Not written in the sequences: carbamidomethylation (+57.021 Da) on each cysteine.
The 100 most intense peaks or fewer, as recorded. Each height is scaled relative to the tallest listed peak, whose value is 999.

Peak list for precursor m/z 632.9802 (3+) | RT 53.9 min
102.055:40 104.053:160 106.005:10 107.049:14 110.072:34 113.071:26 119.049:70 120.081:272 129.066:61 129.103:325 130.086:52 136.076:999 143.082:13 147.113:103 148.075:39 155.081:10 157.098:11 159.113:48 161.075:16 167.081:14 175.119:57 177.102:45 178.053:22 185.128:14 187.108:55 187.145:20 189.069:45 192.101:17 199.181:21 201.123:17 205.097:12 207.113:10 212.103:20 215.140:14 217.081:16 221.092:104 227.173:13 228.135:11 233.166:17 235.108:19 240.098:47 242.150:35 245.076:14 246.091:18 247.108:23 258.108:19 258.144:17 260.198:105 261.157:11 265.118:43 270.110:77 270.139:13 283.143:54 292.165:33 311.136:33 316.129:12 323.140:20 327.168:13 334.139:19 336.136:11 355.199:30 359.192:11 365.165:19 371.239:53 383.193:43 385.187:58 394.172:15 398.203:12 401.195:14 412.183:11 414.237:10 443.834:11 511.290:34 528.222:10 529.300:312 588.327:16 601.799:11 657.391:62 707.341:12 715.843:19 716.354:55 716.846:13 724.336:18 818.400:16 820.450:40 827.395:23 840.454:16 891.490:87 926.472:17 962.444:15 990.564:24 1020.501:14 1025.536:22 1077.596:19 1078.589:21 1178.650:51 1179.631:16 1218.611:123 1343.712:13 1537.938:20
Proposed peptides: {"YGMGFYTSVAYKPGDLK": 0.99}
Modifications: none
Intensity explained: 68%
Neutral mass: 1895.919 Da
Order taken from the database: Y1-G2, M3-Y6, P13-D15
Identified fragments: {"104.053": "immonium M", "120.081": "immonium F", "129.103": "y1-H2O", "130.086": "y1-NH3", "136.076": "immonium Y", "147.113": "y1", "155.081": "PG internal", "159.113": "SV-CO internal", "161.075": "GM-CO internal", "177.102": "GF-CO internal", "187.108": "SV internal", "189.069": "GM internal", "205.097": "GF internal", "207.113": "AY-CO internal", "221.092": "b2", "235.108": "AY internal", "246.091": "GMG internal", "247.108": "YT-H2O internal", "258.144": "SVA internal", "260.198": "y2", "265.118": "YT internal", "270.110": "PGD internal", "292.165": "YK internal", "336.136": "MGF internal", "359.192": "TSVA internal", "383.193": "PGDL internal", "398.203": "KPGD internal", "414.237": "y4-H2O", "511.290": "y5-H2O", "529.300": "y5", "657.391": "y6", "724.336": "b13-H2O++", "820.450": "y7", "891.490": "y8", "990.564": "y9", "1077.596": "y10", "1178.650": "y11"}

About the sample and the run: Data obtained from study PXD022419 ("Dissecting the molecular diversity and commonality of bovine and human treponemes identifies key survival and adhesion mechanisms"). Experimental condition: material: cell pellet. The peptides come from proteins digested with trypsin. Data acquired on Q Exactive.